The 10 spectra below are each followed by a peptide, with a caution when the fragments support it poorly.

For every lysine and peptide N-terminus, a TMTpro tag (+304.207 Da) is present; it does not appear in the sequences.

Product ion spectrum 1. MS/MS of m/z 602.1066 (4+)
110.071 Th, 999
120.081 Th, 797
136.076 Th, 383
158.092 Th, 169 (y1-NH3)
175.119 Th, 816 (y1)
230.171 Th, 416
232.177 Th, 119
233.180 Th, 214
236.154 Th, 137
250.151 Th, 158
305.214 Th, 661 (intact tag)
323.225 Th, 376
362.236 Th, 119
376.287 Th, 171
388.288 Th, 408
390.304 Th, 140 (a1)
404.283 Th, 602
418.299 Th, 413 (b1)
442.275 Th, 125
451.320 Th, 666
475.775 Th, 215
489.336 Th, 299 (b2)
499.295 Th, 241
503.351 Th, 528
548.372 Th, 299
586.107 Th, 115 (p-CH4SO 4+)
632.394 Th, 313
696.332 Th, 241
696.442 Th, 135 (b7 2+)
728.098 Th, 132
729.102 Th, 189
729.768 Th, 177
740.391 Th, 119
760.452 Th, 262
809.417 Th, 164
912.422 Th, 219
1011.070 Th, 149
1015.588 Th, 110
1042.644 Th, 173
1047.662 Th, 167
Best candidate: LAILKEDM(ox)EMKR, 70%; else LAILKEDMEM(ox)KR, 20%
Neutral mass: 2404.397 Da

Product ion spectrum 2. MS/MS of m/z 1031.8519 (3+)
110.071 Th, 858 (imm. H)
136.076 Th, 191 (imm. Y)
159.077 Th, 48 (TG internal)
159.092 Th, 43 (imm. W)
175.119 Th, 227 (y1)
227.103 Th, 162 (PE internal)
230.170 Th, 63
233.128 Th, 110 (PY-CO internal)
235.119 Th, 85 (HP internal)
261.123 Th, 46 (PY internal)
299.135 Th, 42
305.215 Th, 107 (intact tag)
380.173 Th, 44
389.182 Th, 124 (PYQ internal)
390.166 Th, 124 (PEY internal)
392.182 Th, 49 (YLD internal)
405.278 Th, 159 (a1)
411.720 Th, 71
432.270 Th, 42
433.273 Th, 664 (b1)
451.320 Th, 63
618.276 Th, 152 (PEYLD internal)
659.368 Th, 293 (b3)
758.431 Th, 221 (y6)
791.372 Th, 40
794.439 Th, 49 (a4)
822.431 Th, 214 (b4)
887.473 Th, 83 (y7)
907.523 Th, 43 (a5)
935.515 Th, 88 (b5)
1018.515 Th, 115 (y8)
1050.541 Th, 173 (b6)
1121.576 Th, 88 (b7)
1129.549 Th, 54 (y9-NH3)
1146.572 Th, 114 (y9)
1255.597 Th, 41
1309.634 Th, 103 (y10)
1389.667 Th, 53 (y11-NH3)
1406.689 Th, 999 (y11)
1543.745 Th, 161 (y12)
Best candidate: QPEYLDATGGTLHPYQMEGLNWLR, 99%
Modifications: only the fixed ones
Explained intensity: 94%
Bonds covered: 14 of 23
Neutral mass: 3092.534 Da

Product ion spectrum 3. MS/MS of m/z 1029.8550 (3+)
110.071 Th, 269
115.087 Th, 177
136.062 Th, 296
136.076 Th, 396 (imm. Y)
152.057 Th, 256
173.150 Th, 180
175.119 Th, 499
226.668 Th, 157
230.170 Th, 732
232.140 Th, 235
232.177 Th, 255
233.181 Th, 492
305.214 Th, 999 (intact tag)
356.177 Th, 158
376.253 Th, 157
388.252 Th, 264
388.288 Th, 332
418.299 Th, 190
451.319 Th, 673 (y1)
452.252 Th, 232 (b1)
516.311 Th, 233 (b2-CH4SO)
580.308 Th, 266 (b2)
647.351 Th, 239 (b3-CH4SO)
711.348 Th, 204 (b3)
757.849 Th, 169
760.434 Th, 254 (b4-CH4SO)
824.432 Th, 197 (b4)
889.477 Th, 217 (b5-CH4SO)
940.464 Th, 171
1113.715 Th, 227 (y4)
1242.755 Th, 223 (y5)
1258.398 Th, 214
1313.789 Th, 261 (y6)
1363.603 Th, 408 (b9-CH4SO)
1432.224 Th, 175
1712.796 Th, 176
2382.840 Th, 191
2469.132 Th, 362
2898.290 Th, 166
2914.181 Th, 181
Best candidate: M(ox)QMLEDEDDLAYAETEKK, 90%
Modifications: oxidation on M1
Explained intensity: 44%
Bonds covered: 8 of 17
Neutral mass: 3086.543 Da

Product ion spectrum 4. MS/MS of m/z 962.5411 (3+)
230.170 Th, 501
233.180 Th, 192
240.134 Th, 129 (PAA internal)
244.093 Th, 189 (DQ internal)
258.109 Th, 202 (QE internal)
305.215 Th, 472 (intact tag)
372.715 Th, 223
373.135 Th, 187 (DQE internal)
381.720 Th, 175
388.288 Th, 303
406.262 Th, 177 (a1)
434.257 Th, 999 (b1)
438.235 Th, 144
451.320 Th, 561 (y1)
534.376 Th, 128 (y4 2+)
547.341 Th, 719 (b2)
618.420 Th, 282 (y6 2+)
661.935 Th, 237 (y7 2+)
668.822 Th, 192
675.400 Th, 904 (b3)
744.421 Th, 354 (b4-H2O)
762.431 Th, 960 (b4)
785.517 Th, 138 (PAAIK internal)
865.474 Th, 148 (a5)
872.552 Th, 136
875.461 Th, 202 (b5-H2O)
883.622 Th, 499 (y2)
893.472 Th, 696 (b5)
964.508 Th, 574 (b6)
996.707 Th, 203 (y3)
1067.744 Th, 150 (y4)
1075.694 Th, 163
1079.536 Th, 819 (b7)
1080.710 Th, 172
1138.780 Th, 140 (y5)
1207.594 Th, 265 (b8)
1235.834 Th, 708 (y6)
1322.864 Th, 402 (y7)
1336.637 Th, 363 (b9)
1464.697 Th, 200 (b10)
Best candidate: ELQSMADQEQVSPAAIKK, 99%
Modifications: only the fixed ones
Explained intensity: 85%
Bonds covered: 17 of 17
Neutral mass: 2884.601 Da

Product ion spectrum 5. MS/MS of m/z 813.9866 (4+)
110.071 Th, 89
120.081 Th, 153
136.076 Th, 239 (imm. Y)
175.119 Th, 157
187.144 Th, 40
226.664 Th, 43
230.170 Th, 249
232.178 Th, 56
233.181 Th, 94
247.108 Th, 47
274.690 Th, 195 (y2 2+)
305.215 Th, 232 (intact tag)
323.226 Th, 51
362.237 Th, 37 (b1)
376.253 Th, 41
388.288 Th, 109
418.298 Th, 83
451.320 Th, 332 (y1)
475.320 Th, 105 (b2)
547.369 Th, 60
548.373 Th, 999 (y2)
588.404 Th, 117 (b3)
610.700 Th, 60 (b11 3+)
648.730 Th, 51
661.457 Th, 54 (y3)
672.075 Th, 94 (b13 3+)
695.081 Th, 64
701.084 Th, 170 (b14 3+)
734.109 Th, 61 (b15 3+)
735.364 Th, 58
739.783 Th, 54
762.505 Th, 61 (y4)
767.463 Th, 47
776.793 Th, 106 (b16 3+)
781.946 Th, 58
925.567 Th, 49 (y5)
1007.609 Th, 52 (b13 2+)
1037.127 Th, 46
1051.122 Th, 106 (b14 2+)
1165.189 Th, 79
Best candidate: GIIPNKNRAEQLASVQYTLPK, 99%
Modifications: only the fixed ones
Explained intensity: 64%
Bonds covered: 12 of 20
Neutral mass: 3251.917 Da

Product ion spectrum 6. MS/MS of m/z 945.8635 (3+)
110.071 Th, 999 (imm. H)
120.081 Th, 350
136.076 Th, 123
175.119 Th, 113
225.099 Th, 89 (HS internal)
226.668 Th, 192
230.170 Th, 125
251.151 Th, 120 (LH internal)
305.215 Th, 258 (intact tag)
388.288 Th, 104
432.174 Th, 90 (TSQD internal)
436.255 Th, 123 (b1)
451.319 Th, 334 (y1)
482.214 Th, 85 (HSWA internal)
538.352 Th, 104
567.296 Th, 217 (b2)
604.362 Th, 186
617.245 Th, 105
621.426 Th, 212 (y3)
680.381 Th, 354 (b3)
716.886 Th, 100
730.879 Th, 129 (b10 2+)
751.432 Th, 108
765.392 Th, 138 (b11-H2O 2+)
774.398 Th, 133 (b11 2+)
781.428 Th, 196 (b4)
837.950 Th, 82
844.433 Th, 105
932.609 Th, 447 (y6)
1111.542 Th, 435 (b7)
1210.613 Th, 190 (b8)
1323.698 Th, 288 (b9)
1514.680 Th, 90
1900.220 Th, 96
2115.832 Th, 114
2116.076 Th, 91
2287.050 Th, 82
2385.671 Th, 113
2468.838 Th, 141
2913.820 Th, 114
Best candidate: MMITSQDVLHSWAVPTLGLK, 99%
Modifications: only the fixed ones
Explained intensity: 65%
Bonds covered: 12 of 19
Neutral mass: 2834.569 Da

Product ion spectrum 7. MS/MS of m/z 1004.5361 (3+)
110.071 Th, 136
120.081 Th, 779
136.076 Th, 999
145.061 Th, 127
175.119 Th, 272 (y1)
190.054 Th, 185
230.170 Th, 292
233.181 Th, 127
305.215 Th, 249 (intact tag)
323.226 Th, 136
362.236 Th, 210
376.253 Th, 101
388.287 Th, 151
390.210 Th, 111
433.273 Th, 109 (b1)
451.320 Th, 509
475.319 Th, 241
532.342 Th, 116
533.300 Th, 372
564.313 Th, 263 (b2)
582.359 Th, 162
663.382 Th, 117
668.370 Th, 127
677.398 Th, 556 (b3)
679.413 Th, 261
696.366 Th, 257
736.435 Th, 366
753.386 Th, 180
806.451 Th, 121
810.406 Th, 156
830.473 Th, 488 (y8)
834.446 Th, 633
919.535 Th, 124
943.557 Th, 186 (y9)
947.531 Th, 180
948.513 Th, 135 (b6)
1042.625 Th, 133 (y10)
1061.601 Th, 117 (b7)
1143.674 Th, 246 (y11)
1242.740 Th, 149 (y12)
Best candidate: QMLPSSITM(ox)SQGGMVTVIPATVVTSR, 55%; else QMLPSSITMSQGGM(ox)VTVIPATVVTSR, 35%
Neutral mass: 3010.586 Da

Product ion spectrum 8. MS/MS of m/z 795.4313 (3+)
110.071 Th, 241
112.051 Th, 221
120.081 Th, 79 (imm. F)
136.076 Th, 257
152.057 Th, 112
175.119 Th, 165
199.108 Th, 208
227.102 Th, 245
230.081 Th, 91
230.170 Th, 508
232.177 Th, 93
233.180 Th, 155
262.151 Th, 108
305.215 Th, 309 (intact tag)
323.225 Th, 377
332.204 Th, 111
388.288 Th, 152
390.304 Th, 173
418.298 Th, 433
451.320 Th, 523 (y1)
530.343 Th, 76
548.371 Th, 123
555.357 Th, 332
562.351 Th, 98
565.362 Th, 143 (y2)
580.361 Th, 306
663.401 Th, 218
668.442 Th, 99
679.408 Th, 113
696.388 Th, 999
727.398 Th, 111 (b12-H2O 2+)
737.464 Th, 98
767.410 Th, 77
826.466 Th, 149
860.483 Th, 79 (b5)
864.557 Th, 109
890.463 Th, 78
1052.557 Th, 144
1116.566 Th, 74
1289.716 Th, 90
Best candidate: NIGRDTPTSAGPNSFNK, 60%; else LFRVRMQGQEAVLAMSSR as its M+1 isotope, 5%
Neutral mass: 2383.272 Da

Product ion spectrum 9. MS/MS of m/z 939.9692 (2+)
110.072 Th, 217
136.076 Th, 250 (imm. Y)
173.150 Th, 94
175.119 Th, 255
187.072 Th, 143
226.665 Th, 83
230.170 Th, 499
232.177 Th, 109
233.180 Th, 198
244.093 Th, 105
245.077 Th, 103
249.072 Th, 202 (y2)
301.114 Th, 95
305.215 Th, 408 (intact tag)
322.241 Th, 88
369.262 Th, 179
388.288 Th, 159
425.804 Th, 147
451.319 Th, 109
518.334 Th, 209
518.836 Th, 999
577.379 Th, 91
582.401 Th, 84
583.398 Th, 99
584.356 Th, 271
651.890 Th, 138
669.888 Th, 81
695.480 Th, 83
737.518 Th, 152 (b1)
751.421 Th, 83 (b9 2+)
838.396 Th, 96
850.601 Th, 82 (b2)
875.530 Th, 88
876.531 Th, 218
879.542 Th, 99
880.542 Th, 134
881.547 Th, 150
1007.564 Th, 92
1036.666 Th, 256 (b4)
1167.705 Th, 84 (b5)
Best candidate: KLADMYGGGEDD, 99%
Modifications: only the fixed ones
Explained intensity: 22%
Bonds covered: 6 of 11
Neutral mass: 1877.924 Da

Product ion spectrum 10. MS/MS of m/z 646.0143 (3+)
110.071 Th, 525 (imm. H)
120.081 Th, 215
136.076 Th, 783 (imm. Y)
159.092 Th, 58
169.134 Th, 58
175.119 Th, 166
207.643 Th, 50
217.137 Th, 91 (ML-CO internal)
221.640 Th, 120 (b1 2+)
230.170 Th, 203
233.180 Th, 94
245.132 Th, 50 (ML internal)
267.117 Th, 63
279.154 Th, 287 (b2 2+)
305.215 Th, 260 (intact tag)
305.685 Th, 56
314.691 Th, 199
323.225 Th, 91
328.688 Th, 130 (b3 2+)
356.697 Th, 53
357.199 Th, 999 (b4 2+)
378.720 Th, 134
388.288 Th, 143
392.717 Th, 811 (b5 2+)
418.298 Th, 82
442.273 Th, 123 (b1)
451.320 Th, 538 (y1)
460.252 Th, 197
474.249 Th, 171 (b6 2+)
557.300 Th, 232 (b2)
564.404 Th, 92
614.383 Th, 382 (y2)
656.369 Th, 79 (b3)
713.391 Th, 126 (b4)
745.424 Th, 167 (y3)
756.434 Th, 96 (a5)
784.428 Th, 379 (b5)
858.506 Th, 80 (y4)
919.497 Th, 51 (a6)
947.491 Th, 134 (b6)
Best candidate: HDVGAYMLMYK, 99%
Modifications: only the fixed ones
Explained intensity: 77%
Bonds covered: 10 of 10
Neutral mass: 1935.021 Da

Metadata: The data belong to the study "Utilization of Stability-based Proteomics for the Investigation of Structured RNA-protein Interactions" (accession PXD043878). Sample: Homo sapiens. Sample details: strain: LNCaP; material: nuclear lysate. The peptides result from digestion with trypsin. Instrument: Orbitrap Exploris 480, HCD.